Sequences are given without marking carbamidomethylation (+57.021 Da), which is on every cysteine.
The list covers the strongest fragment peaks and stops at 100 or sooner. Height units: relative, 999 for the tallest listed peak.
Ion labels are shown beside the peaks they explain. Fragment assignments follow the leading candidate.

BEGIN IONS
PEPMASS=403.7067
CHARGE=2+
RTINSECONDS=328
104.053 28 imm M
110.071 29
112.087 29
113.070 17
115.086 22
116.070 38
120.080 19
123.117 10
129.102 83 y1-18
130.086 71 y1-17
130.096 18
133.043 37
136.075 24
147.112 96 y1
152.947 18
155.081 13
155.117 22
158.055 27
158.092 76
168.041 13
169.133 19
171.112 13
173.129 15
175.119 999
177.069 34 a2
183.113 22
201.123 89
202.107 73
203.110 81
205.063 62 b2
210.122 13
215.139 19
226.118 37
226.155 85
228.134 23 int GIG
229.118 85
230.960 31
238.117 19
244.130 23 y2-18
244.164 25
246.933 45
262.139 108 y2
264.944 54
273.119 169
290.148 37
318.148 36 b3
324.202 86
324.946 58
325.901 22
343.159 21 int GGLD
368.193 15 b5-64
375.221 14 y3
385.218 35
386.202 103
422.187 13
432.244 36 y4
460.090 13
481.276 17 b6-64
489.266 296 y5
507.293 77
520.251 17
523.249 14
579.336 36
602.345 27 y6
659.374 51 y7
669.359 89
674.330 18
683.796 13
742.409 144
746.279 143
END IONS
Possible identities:
1) M[Oxidation]GIGGLDK (0.99)
PTMs: oxidation on M1; Error: -1.9 ppm; Matched intensity: 24%; Bond coverage: 7 of 7

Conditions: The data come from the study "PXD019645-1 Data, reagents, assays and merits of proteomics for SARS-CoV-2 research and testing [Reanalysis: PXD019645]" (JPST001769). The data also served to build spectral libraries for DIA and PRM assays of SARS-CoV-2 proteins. The proteins had been digested by trypsin. For these measurements the instrument was Orbitrap Fusion Lumos.